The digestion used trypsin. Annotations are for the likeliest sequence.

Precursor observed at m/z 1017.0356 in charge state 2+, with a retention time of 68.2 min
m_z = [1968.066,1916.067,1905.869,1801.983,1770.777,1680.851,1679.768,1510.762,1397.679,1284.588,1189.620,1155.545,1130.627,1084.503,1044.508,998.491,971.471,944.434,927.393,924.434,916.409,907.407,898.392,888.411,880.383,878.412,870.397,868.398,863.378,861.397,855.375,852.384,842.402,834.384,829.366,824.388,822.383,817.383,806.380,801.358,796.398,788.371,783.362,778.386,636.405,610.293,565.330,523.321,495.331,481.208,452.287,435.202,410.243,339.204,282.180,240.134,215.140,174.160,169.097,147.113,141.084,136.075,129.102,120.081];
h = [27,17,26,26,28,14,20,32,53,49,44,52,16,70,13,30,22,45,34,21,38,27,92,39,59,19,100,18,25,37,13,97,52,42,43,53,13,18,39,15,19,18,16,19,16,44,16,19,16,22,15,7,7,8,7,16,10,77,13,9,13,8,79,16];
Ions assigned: {"y9+": 1084.503, "y12+": 1397.679, "y10+": 1155.545, "y11+": 1284.588, "y5+": 610.293, "y13+": 1510.762, "b6+": 523.321, "b3+": 240.134, "b7+": 636.405, "a6+": 495.331, "y15+": 1680.851, "b2+": 169.097, "immonium Y": 136.075, "b5+": 410.243}
Best candidate: APALGLLLEAPVYDGYNTR
Estimated probability: 99%
PTMs: none
Elemental formula: C93H145N23O28
Calculated monoisotopic mass: 2032.0629 Da
Error: -3.1 ppm
Bond coverage: 10 of 18
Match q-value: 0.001